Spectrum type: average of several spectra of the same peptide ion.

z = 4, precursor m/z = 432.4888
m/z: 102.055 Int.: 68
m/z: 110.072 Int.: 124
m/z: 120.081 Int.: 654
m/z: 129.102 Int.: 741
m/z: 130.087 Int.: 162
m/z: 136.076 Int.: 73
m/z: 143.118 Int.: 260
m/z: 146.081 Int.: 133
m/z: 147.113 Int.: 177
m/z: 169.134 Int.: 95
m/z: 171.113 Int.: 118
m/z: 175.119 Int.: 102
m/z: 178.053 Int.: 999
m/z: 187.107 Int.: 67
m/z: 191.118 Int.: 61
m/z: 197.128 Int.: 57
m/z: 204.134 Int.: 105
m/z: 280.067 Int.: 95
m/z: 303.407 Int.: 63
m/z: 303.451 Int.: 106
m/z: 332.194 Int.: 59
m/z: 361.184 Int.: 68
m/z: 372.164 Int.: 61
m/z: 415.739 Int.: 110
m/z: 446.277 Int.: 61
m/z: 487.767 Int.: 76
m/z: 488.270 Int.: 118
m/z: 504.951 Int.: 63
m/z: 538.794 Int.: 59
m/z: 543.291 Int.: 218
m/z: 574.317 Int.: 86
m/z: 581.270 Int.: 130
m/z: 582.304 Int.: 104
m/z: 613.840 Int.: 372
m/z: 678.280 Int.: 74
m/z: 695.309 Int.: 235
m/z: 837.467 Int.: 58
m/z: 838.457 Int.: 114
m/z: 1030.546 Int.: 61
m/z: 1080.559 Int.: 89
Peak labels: 147.113 [y1 +K], 415.739 [y7++], 1030.546 [y9 +AE], 613.840 [y11++ +PV], 504.951 [y14+++ +GTK], 543.291 [y15+++ +D], 129.102 [y1-H2O], 130.087 [y1-NH3], 187.107 [a2], 102.055 [Imm-E]
Assignment: VDGTKPVAEVRADLEK, 0.90
PTMs: none
Molecular formula: C74H127N21O26
Share of listed intensity explained: 31%
Backbone bonds with an ion: 6 of 15
Protein match: Adenylate kinase (adk, P69441)
Location: 196-211
Residues the ladder does not order: G3-K5, P6-V7, A8-E9, V10-E15

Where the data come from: The biological source of the sample is Escherichia coli. Fragmentation mode: HCD.